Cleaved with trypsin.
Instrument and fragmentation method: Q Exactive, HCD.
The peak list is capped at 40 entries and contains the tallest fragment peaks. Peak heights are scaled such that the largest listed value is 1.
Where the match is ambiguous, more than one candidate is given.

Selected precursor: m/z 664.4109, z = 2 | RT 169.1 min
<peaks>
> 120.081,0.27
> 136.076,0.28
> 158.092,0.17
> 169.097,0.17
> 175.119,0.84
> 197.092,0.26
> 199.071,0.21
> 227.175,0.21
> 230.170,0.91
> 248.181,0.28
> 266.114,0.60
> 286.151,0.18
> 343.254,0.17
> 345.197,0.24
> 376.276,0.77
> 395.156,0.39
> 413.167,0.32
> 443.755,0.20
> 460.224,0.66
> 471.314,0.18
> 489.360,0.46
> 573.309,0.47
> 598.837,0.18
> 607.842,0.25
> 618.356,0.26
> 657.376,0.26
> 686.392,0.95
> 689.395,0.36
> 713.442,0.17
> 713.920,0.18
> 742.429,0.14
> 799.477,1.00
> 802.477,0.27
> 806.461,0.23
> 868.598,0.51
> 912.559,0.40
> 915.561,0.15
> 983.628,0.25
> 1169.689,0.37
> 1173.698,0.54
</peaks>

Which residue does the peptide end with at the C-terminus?
Arginine (R).

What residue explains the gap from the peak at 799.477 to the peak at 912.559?
Taking the difference yields 113.082, in agreement with leucine or isoleucine (L/I), residue mass 113.084.

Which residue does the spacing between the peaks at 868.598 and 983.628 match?
The peaks are 115.030 apart, matching aspartate (D) with residue mass 115.027.

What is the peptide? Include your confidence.
(+229.16)-DDLLLLLQR (confidence 0.99)

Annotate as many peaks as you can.
y1-NH3 (158.092); y1 (175.119); whole tag (230.170); y2-NH3 (286.151); b1 (345.197); b2 (460.224); b3 (573.309); b4 (686.392); b5 (799.477); y7 (868.598); b6 (912.559); y8 (983.628)

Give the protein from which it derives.
Rho guanine nucleotide exchange factor 1 (ARHGEF1, Q92888), residues 672 to 680.